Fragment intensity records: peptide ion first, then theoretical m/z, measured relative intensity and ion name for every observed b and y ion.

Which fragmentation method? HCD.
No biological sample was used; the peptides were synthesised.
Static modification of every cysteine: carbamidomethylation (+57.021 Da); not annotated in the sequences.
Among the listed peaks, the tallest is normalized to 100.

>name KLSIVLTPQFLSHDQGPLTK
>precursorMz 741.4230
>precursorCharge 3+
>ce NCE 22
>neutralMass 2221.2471
x=147.11 y=13 (y1); x=242.19 y=33 (b2); x=248.16 y=11 (y2); x=329.22 y=9 (b3); x=442.30 y=15 (b4); x=448.24 y=12 (y8(2+)); x=491.75 y=13 (y9(2+)); x=515.32 y=9 (y5); x=541.37 y=19 (b5); x=548.29 y=10 (y10(2+))
x=564.34 y=9 (b10(2+)); x=620.89 y=5 (b11(2+)); x=621.83 y=9 (y11(2+)); x=643.38 y=18 (y6); x=654.45 y=11 (b6); x=734.38 y=46 (y13(2+)); x=755.50 y=14 (b7); x=758.40 y=15 (y7); x=784.91 y=44 (y14(2+)); x=790.45 y=30 (b14(2+))
x=841.45 y=63 (y15(2+)); x=854.48 y=10 (b15(2+)); x=882.99 y=6 (b16(2+)); x=890.98 y=57 (y16(2+)); x=895.46 y=13 (y8); x=947.53 y=17 (y17(2+)); x=982.50 y=24 (y9); x=988.05 y=20 (b18(2+)); x=991.04 y=100 (y18(2+)); x=1038.58 y=18 (b19(2+))
x=1047.58 y=68 (y19(2+)); x=1095.58 y=7 (y10); x=1467.76 y=10 (y13)

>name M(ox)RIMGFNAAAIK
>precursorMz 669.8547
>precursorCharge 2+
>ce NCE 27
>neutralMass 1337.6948
x=147.11 y=65 (y1); x=260.20 y=55 (y2); x=331.23 y=23 (y3); x=402.27 y=7 (y4); x=433.70 y=12 (b7(2+)); x=469.22 y=56 (b8(2+)); x=473.31 y=3 (y5); x=504.74 y=58 (b9(2+)); x=540.26 y=32 (b10(2+)); x=752.36 y=7 (b6)
x=866.40 y=3 (b7); x=922.48 y=7 (y9); x=937.44 y=16 (b8); x=1008.48 y=28 (b9); x=1079.51 y=100 (b10); x=1192.60 y=46 (b11)

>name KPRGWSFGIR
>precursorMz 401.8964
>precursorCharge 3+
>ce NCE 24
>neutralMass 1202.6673
x=144.61 y=1 (y2(2+)); x=173.12 y=1 (y3(2+)); x=175.12 y=2 (y1); x=191.63 y=1 (b3(2+)); x=220.14 y=1 (b4(2+)); x=226.15 y=1 (b2); x=246.65 y=1 (y4(2+)); x=288.20 y=1 (y2); x=290.17 y=1 (y5(2+)); x=313.18 y=1 (b5(2+))
x=345.22 y=7 (y3); x=356.70 y=1 (b6(2+)); x=382.26 y=1 (b3); x=430.23 y=1 (b7(2+)); x=439.28 y=1 (b4); x=458.74 y=1 (b8(2+)); x=489.77 y=1 (y8(2+)); x=492.29 y=4 (y4); x=515.29 y=1 (b9(2+)); x=538.29 y=100 (y9(2+))
x=579.32 y=2 (y5); x=625.36 y=1 (b5); x=712.39 y=1 (b6); x=765.40 y=1 (y6); x=822.43 y=1 (y7); x=859.46 y=1 (b7); x=916.48 y=1 (b8)

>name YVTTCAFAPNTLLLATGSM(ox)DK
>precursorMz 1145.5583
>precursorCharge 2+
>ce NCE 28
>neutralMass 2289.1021
x=262.14 y=2 (y2); x=263.14 y=12 (b2); x=364.19 y=7 (b3); x=409.18 y=3 (y3); x=465.23 y=4 (b4); x=496.21 y=4 (y4); x=553.23 y=20 (y5); x=625.27 y=6 (b5); x=654.28 y=29 (y6); x=688.86 y=1 (y13(2+))
x=696.30 y=11 (b6); x=725.31 y=36 (y7); x=838.40 y=22 (y8); x=843.37 y=11 (b7); x=913.44 y=1 (y17(2+)); x=914.41 y=19 (b8); x=951.48 y=15 (y9); x=963.97 y=1 (y18(2+)); x=1014.49 y=1 (y19(2+)); x=1064.57 y=5 (y10)
x=1165.61 y=4 (y11); x=1279.66 y=3 (y12); x=1376.71 y=100 (y13); x=1447.75 y=33 (y14); x=1565.80 y=1 (b14); x=1594.81 y=13 (y15); x=1665.85 y=5 (y16); x=1825.88 y=1 (y17)

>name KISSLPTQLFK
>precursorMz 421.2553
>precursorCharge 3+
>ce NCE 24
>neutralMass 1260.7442
x=147.11 y=7 (y1); x=242.19 y=2 (b2); x=265.17 y=1 (b5(2+)); x=268.17 y=1 (y4(2+)); x=294.18 y=8 (y2); x=313.70 y=1 (b6(2+)); x=329.22 y=2 (b3); x=364.22 y=2 (b7(2+)); x=367.22 y=100 (y6(2+)); x=407.27 y=11 (y3)
x=416.25 y=57 (b4); x=423.76 y=1 (y7(2+)); x=428.25 y=1 (b8(2+)); x=467.27 y=1 (y8(2+)); x=529.33 y=54 (b5); x=535.32 y=15 (y4); x=558.33 y=3 (b10(2+)); x=626.39 y=1 (b6); x=636.37 y=29 (y5); x=727.43 y=2 (b7)
x=733.42 y=65 (y6); x=855.49 y=1 (b8); x=968.58 y=1 (b9)

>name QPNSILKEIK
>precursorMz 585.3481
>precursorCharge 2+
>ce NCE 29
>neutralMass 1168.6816
x=147.11 y=100 (y1); x=226.12 y=5 (b2); x=260.20 y=90 (y2); x=389.24 y=19 (y3); x=415.77 y=4 (y7(2+)); x=472.79 y=12 (y8(2+)); x=512.30 y=6 (b9(2+)); x=517.33 y=24 (y4); x=521.32 y=17 (y9(2+)); x=630.42 y=46 (y5)
x=743.50 y=18 (y6); x=830.53 y=6 (y7); x=944.58 y=26 (y8); x=1023.58 y=5 (b9)

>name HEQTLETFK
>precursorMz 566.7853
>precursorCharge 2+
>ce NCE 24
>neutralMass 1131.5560
x=147.11 y=34 (y1); x=267.11 y=100 (b2); x=294.18 y=25 (y2); x=305.15 y=1 (b5(2+)); x=369.67 y=2 (b6(2+)); x=395.17 y=9 (b3); x=395.23 y=34 (y3); x=420.20 y=5 (b7(2+)); x=493.73 y=1 (b8(2+)); x=496.22 y=6 (b4)
x=498.26 y=3 (y8(2+)); x=524.27 y=11 (y4); x=609.30 y=10 (b5); x=637.36 y=9 (y5); x=738.34 y=30 (b6); x=738.40 y=18 (y6); x=839.39 y=21 (b7); x=866.46 y=82 (y7); x=986.46 y=19 (b8); x=995.50 y=73 (y8)

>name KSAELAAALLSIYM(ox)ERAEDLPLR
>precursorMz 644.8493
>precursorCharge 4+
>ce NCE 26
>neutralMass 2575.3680
x=175.12 y=3 (y1); x=336.19 y=4 (b7(2+)); x=371.71 y=9 (y6(2+)); x=428.25 y=9 (b9(2+)); x=484.79 y=6 (b10(2+)); x=498.34 y=12 (y4); x=528.31 y=6 (b11(2+)); x=574.63 y=5 (y14(3+)); x=600.34 y=3 (b6); x=612.33 y=4 (y15(3+))
x=623.32 y=11 (y10(2+)); x=671.37 y=11 (b7); x=704.85 y=51 (y11(2+)); x=742.41 y=41 (y6); x=761.39 y=29 (y12(2+)); x=804.91 y=100 (y13(2+)); x=855.49 y=45 (b9); x=861.45 y=40 (y14(2+)); x=917.99 y=6 (y15(2+)); x=968.58 y=5 (b10)
x=989.03 y=4 (y17(2+))

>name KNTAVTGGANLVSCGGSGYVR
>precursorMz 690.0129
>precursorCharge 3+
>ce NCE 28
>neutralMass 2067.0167
x=175.12 y=6 (y1); x=274.19 y=3 (y2); x=365.20 y=1 (b8(2+)); x=400.72 y=2 (b9(2+)); x=415.23 y=4 (b4); x=428.19 y=8 (y8(2+)); x=457.74 y=16 (b10(2+)); x=471.71 y=9 (y9(2+)); x=494.27 y=7 (y4); x=514.28 y=48 (b11(2+))
x=521.24 y=3 (y10(2+)); x=563.81 y=2 (b12(2+)); x=581.30 y=7 (y5); x=607.33 y=3 (b13(2+)); x=615.35 y=4 (b6); x=638.33 y=14 (y6); x=695.35 y=39 (y7); x=729.39 y=4 (b8); x=744.37 y=2 (b16(2+)); x=800.43 y=8 (b9)
x=855.38 y=25 (y8); x=914.47 y=35 (b10); x=942.41 y=100 (y9); x=970.47 y=2 (y20(2+)); x=1027.55 y=26 (b11); x=1041.48 y=22 (y10); x=1126.62 y=8 (b12); x=1213.65 y=2 (b13)